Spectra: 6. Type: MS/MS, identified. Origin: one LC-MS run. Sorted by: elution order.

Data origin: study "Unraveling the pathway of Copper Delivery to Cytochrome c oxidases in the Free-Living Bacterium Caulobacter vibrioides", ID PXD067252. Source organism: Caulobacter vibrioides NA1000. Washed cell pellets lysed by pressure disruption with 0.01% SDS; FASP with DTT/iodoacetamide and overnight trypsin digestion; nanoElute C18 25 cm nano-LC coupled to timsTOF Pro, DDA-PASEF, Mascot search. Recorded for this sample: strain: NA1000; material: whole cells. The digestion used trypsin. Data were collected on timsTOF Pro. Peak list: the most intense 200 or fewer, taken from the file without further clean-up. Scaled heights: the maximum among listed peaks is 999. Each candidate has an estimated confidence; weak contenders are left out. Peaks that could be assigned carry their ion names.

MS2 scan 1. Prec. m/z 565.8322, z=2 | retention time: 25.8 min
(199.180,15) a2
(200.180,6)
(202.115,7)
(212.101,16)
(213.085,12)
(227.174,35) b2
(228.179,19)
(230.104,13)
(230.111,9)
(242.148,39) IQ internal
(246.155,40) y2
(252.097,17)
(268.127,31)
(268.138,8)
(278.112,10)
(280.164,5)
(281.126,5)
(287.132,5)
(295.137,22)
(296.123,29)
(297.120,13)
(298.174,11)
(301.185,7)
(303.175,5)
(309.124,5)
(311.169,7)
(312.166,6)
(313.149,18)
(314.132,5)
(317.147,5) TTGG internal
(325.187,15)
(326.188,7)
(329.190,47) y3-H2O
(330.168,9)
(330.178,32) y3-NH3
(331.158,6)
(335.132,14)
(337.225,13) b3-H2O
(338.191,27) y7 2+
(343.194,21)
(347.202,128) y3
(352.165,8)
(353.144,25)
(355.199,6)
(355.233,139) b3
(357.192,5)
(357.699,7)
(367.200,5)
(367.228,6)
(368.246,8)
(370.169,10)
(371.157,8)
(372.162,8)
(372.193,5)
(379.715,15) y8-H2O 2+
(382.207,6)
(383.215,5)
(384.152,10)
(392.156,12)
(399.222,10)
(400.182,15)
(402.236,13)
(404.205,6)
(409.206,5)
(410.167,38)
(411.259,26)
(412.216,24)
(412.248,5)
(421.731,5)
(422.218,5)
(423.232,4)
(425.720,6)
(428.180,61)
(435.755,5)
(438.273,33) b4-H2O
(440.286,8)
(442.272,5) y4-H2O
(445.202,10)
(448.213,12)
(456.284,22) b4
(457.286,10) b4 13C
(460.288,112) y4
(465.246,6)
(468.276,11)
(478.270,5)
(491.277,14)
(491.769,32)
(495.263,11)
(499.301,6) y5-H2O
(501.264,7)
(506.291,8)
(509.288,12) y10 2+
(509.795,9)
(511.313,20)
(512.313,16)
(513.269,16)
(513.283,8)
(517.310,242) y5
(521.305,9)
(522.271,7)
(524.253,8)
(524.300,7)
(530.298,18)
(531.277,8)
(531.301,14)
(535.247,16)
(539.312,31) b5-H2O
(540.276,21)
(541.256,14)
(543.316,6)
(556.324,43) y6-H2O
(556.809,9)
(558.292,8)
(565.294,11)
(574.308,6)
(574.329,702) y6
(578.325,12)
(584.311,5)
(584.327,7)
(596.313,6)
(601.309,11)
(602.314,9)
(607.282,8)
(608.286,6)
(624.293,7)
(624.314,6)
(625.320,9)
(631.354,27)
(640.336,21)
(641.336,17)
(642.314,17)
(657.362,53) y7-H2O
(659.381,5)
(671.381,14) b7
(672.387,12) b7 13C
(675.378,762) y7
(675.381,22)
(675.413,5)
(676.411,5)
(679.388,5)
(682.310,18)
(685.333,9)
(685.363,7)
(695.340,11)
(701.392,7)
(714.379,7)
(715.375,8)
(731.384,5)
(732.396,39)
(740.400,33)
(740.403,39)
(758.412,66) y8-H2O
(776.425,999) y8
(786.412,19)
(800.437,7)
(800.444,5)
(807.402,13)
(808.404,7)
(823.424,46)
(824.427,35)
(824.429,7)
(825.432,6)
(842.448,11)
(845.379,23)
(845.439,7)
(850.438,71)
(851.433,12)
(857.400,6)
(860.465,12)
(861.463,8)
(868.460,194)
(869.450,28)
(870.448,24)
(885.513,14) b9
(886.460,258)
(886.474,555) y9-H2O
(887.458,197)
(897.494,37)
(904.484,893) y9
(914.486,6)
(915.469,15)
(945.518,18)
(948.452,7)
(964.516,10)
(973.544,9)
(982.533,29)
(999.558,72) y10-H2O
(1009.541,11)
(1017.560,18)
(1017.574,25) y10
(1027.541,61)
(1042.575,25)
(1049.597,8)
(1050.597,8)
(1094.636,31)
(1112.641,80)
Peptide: LIQTTGGLTAR (almost certain, 99%)
Chemical formula: C48H87N15O16; Error: +3.8 ppm; Explained intensity: 65%; Protein match: Elongation factor 4 (lepA, B8H2Z7); Protein's organism: Caulobacter vibrioides; Residues whose order the peaks leave open: A10-R11

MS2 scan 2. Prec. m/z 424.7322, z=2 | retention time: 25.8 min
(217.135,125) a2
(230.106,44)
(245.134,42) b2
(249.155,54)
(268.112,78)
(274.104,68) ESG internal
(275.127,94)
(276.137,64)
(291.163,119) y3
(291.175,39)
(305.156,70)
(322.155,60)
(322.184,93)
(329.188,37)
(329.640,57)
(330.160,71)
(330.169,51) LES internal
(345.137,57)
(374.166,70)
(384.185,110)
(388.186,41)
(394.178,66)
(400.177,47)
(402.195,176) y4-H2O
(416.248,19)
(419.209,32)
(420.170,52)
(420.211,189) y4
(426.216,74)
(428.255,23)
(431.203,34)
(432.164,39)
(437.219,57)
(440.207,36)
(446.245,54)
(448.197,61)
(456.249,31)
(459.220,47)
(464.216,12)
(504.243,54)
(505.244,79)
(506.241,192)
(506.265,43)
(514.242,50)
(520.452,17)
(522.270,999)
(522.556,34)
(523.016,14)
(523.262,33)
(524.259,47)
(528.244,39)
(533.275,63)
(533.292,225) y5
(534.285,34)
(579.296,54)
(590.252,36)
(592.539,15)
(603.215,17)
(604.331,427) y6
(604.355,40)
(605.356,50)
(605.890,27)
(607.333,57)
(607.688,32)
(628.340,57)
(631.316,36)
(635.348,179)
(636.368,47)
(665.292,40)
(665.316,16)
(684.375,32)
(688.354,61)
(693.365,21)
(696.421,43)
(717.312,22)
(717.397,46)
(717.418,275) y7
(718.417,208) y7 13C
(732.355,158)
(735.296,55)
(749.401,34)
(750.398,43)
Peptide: MLALESGK (almost certain, 99%)
Chemical formula: C36H65N9O12S; Error: +3.0 ppm; Explained intensity: 29%; Protein match: ABC-type multidrug transport system, ATPase component (CCNA_01335, A0A0H3C936); Protein's organism: Caulobacter vibrioides; Residues whose order the peaks leave open: S6-K8

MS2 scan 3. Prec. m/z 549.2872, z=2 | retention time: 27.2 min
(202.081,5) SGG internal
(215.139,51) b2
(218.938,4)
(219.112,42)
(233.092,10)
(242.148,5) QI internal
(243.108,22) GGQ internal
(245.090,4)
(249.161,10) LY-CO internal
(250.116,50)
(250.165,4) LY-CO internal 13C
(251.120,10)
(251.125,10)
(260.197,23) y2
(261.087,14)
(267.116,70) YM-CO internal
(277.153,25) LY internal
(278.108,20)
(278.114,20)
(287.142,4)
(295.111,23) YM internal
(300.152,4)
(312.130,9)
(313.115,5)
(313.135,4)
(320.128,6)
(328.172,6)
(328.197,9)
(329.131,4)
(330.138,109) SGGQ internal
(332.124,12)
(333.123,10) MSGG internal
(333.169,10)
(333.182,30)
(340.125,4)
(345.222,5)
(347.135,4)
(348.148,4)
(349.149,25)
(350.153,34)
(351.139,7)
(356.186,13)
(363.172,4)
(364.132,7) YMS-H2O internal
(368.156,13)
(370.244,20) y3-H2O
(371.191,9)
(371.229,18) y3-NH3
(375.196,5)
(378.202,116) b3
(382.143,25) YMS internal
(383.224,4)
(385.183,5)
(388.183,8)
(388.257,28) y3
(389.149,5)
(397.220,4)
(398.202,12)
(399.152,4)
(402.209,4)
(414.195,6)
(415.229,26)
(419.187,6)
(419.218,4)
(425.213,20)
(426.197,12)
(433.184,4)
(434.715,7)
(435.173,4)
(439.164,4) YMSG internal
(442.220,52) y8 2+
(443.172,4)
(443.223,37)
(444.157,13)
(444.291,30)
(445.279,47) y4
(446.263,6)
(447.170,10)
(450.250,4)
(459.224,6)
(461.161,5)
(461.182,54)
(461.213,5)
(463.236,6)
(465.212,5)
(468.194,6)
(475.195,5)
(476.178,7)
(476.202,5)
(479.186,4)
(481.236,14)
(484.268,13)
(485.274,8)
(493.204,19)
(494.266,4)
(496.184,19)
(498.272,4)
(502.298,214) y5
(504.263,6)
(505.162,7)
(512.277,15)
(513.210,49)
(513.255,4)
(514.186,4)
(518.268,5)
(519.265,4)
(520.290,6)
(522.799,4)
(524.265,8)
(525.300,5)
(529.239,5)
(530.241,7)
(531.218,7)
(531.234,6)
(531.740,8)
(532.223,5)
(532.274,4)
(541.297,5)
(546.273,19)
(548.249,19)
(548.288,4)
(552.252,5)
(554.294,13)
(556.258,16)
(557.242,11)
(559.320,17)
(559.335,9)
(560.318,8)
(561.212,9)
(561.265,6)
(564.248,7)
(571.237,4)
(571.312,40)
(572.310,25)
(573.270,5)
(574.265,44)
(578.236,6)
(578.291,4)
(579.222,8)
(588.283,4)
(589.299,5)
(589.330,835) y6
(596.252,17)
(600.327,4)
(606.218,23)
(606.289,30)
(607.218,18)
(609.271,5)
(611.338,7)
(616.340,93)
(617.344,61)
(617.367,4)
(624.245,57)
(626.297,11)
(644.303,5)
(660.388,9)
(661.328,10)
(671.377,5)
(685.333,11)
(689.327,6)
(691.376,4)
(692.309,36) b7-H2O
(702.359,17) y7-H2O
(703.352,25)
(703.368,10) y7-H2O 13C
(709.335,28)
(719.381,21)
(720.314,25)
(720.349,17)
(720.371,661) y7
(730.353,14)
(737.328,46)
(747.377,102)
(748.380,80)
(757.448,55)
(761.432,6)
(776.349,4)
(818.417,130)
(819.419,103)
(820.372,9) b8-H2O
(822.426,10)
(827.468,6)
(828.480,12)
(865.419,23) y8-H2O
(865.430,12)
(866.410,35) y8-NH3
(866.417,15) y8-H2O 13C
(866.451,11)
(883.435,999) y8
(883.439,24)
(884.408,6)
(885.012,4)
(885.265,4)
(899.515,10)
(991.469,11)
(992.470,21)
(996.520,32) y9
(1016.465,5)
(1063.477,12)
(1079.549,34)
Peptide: TLYMSGGQIK (almost certain, 99%)
Chemical formula: C48H80N12O15S; Error: +1.1 ppm; Explained intensity: 59%; Protein match: Pyruvate dehydrogenase E1 component subunit beta (CCNA_01800, A0A0H3C950); Protein's organism: Caulobacter vibrioides; Residues whose order the peaks leave open: I9-K10
Looks chimeric with: NYAMGDVVAR, 2+, precursor 548.27. Ions: 278.114 (b2), 345.222 (y3), 349.149 (b3), 444.291 (y4), 559.320 (y5), 616.340 (y6), 747.377 (y7), 818.417 (y8)

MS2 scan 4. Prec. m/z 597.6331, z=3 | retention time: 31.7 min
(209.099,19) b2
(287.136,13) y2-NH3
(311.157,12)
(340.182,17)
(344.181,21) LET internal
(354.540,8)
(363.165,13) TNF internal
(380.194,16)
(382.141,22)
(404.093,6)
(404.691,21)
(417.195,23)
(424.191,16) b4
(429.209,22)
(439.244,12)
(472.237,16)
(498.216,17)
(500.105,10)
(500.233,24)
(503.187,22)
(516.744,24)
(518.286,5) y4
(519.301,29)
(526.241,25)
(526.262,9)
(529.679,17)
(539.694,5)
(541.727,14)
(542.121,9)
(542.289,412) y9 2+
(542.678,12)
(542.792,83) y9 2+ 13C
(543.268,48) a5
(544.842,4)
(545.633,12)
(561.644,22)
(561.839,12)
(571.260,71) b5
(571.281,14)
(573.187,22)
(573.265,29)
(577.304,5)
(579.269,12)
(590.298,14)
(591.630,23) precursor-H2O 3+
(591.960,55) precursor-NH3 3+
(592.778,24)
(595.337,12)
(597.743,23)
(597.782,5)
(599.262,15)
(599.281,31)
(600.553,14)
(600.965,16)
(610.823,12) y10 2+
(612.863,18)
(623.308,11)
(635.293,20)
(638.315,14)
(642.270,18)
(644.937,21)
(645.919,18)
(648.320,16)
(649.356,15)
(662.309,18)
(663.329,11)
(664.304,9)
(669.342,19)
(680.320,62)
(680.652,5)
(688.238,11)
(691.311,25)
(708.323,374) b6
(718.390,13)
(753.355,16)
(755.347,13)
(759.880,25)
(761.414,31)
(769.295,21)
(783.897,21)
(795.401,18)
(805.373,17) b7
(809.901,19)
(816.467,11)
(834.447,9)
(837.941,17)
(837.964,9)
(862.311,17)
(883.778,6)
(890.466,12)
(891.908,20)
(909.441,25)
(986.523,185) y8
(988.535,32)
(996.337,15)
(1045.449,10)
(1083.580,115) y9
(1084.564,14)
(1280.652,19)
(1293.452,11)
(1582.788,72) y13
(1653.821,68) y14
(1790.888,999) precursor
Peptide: HATNFHPPELETLER (highly likely, 90%)
Chemical formula: C79H119N23O25; Error: +1.5 ppm; Explained intensity: 65%; Protein match: Exopolyphosphatase (ppx1, A0A0H3C928); Protein's organism: Caulobacter vibrioides; Residues whose order the peaks leave open: T3-N4, P8-E11, T12-R15

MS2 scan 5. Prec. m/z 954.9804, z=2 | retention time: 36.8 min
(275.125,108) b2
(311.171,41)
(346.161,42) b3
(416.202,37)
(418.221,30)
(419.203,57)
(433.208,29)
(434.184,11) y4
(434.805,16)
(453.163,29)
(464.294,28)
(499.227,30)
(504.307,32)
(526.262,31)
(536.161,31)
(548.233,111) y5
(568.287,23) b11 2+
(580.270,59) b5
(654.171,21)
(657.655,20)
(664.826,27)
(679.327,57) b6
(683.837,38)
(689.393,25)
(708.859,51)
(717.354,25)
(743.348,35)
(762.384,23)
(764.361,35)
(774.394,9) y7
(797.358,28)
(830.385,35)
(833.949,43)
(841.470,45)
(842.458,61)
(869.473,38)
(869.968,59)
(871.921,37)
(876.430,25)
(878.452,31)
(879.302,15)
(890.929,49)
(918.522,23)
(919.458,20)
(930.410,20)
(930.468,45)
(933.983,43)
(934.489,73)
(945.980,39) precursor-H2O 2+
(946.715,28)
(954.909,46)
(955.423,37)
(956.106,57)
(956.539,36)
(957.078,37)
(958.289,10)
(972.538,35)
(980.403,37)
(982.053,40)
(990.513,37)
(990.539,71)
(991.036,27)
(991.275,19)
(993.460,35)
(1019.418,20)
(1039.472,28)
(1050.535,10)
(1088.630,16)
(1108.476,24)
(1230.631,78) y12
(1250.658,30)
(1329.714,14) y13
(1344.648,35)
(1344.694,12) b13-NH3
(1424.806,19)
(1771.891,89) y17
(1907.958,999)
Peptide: HHAAYVTALNGLLNGDDK (highly likely, 90%)
Chemical formula: C83H129N25O27; Error: -1.4 ppm; Explained intensity: 17%; Protein match: Superoxide dismutase (CCNA_03672, A0A0H3CDZ7); Protein's organism: Caulobacter vibrioides; Residues whose order the peaks leave open: A4-Y5, T7-G11, G15-K18

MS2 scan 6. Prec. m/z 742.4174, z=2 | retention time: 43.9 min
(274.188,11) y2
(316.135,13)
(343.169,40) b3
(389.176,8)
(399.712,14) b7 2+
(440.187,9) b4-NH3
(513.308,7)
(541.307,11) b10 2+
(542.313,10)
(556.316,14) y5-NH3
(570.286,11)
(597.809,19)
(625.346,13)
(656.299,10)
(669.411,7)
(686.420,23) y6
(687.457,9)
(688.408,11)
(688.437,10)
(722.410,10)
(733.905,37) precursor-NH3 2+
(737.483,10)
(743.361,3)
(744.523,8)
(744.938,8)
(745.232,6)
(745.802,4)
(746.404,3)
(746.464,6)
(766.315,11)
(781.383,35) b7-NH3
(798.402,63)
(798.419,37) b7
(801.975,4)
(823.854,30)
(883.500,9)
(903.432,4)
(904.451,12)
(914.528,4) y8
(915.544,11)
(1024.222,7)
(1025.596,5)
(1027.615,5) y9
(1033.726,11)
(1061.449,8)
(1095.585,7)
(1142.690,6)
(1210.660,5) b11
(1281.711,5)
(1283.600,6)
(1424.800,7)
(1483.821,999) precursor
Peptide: RADNILDILGEVR (highly likely, 90%)
Chemical formula: C63H110N20O21; Error: +3.2 ppm; Explained intensity: 76%; Protein match: Flagellar assembly protein FliX (fliX, O32348); Protein's organism: Caulobacter vibrioides; Residues whose order the peaks leave open: R1-D3, L6-D7, I8-G10, V12-R13